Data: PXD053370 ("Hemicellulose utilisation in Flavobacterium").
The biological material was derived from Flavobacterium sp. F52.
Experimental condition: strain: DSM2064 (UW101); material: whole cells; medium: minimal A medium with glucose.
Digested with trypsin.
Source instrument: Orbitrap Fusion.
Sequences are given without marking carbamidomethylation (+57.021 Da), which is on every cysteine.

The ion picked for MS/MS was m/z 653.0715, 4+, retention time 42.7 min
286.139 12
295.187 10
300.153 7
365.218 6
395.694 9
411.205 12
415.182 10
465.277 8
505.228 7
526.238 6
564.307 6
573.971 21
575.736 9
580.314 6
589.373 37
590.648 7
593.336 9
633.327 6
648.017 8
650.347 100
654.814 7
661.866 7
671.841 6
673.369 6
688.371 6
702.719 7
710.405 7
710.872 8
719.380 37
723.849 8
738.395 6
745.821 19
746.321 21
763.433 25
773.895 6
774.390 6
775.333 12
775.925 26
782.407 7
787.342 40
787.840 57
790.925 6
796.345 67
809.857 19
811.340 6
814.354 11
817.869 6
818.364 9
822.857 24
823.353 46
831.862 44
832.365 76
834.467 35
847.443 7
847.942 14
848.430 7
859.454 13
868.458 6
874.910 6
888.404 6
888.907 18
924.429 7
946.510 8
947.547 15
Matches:
  GDLEVDEHHTIEDTAIALGEVFAK [0.90]
Elemental formula: C114H177N29O41 | Error: -3.4 ppm | Explained intensity: 58% | Bond coverage: 9 of 23 | Protein match: Histidine biosynthesis bifunctional protein HisB (hisB, A0ABY0LNE9) | Location: 243-266 | Order not shown by the fragments: G1-L3, V5-D13, G19-V21, F22-K24
Fragment ions: [(286.139, "b3+"), (300.153, "LGE internal"), (365.218, "y3+"), (415.182, "b4+"), (465.277, "y9-H2O++"), (633.327, "y6-NH3+"), (650.347, "y6+"), (745.821, "b13++"), (746.321, "b13++ M+1"), (763.433, "y7+"), (787.342, "b14-H2O++"), (787.840, "b14-H2O++ M+1"), (796.345, "b14++"), (822.857, "b15-H2O++"), (823.353, "b15-H2O++ M+1"), (831.862, "b15++"), (832.365, "b15++ M+1"), (834.467, "y8+"), (888.404, "b16++"), (947.547, "y9+")]